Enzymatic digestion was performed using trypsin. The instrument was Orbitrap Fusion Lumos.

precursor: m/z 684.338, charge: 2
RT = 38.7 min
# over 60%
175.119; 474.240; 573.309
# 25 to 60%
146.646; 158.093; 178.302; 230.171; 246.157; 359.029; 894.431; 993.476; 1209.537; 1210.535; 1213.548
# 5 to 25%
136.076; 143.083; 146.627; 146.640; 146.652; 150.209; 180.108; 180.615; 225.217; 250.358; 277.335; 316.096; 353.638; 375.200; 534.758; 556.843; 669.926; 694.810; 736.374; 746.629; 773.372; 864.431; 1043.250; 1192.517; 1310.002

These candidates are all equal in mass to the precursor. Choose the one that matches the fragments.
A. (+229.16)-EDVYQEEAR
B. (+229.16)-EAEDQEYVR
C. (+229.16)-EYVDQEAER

A; (+229.16)-EDVYQEEAR. Ion matches (b and y): 9 for A, 1 for B and 5 for C.

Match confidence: very high
Fragment ions: {"136.076": "imm Y", "158.093": "y1-NH3", "175.119": "y1", "230.171": "cleaved tag", "246.157": "y2", "375.200": "y3", "474.240": "b2", "573.309": "b3", "736.374": "b4", "864.431": "b5", "894.431": "y7", "993.476": "b6"}